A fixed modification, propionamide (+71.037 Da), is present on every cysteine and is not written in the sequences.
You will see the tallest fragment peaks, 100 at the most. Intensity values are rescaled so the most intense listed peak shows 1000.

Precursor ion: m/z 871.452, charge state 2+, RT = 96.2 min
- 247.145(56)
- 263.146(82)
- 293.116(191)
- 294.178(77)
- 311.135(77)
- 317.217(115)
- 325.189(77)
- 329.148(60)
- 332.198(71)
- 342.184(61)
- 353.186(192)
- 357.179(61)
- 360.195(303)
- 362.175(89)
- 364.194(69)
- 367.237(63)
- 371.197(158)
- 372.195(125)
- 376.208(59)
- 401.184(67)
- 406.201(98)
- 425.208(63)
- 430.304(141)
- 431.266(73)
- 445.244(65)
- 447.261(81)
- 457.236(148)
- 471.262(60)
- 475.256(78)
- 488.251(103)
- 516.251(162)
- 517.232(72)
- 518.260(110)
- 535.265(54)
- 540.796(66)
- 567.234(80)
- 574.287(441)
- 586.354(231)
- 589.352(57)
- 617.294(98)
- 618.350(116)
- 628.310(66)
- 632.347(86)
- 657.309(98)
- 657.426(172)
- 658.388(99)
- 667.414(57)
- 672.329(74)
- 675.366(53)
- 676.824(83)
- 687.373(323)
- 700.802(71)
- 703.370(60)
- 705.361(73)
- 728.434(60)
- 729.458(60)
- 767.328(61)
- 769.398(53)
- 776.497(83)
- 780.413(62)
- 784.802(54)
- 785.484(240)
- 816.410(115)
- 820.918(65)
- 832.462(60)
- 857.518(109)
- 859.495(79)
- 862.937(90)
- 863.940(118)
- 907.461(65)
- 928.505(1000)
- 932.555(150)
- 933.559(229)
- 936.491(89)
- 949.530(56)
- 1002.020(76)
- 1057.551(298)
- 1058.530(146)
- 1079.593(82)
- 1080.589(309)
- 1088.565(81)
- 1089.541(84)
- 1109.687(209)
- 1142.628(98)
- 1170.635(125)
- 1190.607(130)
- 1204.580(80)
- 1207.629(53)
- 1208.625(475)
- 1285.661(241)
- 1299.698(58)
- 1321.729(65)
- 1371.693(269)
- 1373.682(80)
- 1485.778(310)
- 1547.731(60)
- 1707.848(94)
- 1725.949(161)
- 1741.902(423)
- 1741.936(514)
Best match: EQLYEM[+15.9949]FQNILGIK [99%]
Chemical formula: C79H124N18O24S; Theoretical neutral mass: 1740.8757 Da; Cleavages seen: 8 of 13; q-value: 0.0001; Protein match: Calcium-dependent secretion activator 1 (CADPS, Q9ULU8); Location: 271-284; Species: Homo sapiens; Observed mass: 1740.889 Da
Identified fragments: 317.217: y3 | 353.186: b3-H2O | 371.197: b3 | 430.304: y4 | 516.251: b4-H2O | 517.232: b4-NH3 | 657.426: y6 | 785.484: y7 | 862.937: precursor-NH3++ | 932.555: y8 | 1079.593: y9 | 1190.607: y10-H2O | 1208.625: y10 | 1371.693: y11

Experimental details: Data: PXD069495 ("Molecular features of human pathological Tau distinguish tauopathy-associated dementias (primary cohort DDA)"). Sample: Homo sapiens. Sample conditions: material: cerebral cortex; clinical group: Alzheimer disease; extract: sarkosyl-insoluble fraction. Digestion was done with trypsin. Analysis was carried out on timsTOF Pro.